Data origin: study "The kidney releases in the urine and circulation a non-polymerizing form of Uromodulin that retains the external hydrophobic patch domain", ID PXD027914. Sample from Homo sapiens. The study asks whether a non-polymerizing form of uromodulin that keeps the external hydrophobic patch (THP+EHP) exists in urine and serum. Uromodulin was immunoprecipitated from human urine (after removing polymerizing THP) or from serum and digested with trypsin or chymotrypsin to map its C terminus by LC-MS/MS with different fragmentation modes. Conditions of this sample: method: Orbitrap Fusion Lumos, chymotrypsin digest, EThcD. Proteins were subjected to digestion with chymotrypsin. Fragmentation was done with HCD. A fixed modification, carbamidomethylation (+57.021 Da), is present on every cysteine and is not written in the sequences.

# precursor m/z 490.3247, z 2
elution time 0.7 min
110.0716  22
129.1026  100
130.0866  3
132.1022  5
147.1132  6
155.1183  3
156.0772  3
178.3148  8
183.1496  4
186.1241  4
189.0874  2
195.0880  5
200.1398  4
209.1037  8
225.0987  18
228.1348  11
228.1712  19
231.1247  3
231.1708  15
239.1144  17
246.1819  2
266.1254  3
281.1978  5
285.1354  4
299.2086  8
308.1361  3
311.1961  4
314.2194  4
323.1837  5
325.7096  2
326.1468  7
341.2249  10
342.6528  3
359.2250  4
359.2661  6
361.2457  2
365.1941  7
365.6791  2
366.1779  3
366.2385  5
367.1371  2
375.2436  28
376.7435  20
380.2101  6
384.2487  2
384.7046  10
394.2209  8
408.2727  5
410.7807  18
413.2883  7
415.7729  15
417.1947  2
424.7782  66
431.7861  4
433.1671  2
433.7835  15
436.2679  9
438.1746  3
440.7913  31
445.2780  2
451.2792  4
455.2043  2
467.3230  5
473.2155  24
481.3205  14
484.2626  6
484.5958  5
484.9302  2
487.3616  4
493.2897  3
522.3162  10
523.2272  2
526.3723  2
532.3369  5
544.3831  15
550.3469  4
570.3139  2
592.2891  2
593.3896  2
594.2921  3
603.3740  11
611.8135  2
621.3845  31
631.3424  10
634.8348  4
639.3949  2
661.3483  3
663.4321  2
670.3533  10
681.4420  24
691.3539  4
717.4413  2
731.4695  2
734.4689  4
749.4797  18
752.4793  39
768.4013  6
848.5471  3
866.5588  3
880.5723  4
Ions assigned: 424.7782 (b8++) | 752.4793 (y7) | 440.7913 (y8++) | 621.3845 (b6) | 375.2436 (b7++) | 681.4420 (y6) | 110.0716 (H immonium) | 376.7435 (y7++) | 228.1712 (b2) | 749.4797 (b7) | 544.3831 (y5) | 231.1708 (y2) | 415.7729 (b8-H2O++) | 481.3205 (prec-H2O++) | 603.3740 (b6-H2O) | 341.2249 (y6++) | 436.2679 (b4) | 299.2086 (b3) | 209.1037 (internal AH) | 394.2209 (internal KAHG) | 413.2883 (internal GKKV) | 359.2661 (y3) | 132.1022 (y1) | 408.2727 (a4) | 366.2385 (b7-H2O++) | 323.1837 (internal HGK) | 195.0880 (internal HG) | 281.1978 (b3-H2O) | 314.2194 (internal GKK) | 880.5723 (y8) | 487.3616 (y4) | 186.1241 (internal GK) | 311.1961 (b6++) | 451.2792 (internal HGKK) | 200.1398 (internal KA) | 848.5471 (b8) | 493.2897 (b5) | 266.1254 (internal AHG) | 593.3896 (a6) | 731.4695 (b7-H2O)
Assignment: VKAHGKKVL (0.99)
Formula: C45H82N14O10; Calculated mass: 978.6338 Da; Error: +1.0 ppm; Intensity explained: 55%; Precursor neutral mass: 978.635 Da; Specificity: one end was not made by the enzyme; Order not fixed by the main ion series: none